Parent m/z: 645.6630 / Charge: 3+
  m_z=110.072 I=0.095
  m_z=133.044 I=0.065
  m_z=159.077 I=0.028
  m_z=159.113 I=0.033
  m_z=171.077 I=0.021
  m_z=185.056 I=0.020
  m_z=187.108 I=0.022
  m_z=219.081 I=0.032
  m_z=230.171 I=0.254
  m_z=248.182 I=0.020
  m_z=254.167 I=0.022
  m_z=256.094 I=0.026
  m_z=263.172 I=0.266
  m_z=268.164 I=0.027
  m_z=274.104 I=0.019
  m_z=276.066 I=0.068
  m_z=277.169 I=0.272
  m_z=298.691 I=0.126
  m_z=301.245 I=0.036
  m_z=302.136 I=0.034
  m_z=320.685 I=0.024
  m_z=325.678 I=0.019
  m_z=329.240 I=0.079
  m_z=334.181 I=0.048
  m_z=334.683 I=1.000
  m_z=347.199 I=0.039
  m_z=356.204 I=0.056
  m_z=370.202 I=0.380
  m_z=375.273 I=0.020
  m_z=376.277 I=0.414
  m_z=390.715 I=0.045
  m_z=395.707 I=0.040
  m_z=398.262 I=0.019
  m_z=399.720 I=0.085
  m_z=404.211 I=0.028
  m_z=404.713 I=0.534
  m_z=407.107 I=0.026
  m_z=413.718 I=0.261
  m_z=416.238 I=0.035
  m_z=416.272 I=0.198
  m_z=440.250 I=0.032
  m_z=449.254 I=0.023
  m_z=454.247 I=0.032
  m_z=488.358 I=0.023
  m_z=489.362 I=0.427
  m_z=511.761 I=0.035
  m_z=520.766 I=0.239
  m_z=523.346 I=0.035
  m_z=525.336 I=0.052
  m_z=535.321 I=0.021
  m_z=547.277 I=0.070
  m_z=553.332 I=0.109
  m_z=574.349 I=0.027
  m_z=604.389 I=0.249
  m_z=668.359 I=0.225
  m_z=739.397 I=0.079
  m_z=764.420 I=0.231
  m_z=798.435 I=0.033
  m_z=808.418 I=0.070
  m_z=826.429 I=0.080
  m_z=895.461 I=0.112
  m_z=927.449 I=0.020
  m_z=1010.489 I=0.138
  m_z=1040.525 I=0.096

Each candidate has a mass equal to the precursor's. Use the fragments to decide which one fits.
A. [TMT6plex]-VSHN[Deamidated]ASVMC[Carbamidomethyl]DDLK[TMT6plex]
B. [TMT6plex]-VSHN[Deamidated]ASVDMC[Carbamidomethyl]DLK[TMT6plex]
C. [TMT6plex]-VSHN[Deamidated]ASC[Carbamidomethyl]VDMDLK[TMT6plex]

Answer B: [TMT6plex]-VSHN[Deamidated]ASVDMC[Carbamidomethyl]DLK[TMT6plex].

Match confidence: 0.99
Annotation: 376.277 [y1], 489.362 [y2], 604.389 [y3], 764.420 [y4], 895.461 [y5], 1010.489 [y6], 329.240 [b1], 416.272 [b2], 553.332 [b3], 277.169 [b3++], 668.359 [b4], 334.683 [b4++], 739.397 [b5], 370.202 [b5++], 826.429 [b6], 413.718 [b6++], 1040.525 [b8], 520.766 [b8++], 398.262 [b2-H2O], 535.321 [b3-H2O], 268.164 [b3-H2O++], 325.678 [b4-H2O++], 808.418 [b6-H2O], 404.713 [b6-H2O++], 454.247 [b7-H2O++], 511.761 [b8-H2O++], 301.245 [a1], 525.336 [a3], 798.435 [a6], 159.077 [internal AS], 159.113 [internal SV-CO], 187.108 [internal SV], 256.094 [internal N[Deamidated]AS-H2O], 274.104 [internal N[Deamidated]AS], 276.066 [internal C[Carbamidomethyl]D], 302.136 [internal SVD], 407.107 [internal DMC[Carbamidomethyl]], 110.072 [H immonium], 133.044 [C(cam) immonium], 230.171 [whole tag]